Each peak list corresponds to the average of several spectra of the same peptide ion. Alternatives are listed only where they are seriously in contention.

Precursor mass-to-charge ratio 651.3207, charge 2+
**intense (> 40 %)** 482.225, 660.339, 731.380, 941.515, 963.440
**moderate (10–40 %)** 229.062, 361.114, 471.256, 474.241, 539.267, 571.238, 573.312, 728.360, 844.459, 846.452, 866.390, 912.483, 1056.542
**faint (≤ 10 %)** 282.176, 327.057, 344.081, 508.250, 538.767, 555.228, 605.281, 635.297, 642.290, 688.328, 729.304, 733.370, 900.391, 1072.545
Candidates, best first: {"NMDPLASVMAPR": "firm, 99%"}
Theoretical neutral mass: 1300.6268 Da
Bonds covered: 7 of 11
Annotation: 474.24: y4, 573.31: y5, 660.34: y6, 731.38: y7, 844.46: y8, 941.52: y9, 471.26: y9^2, 1056.54: y10, 361.11: b3, 571.24: b5, 642.29: b6, 729.30: b7, 229.06: b2-NH3, 344.08: b3-NH3, 282.18: internal-PLA

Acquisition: Biological source: Zea mays. Frag. method: CID.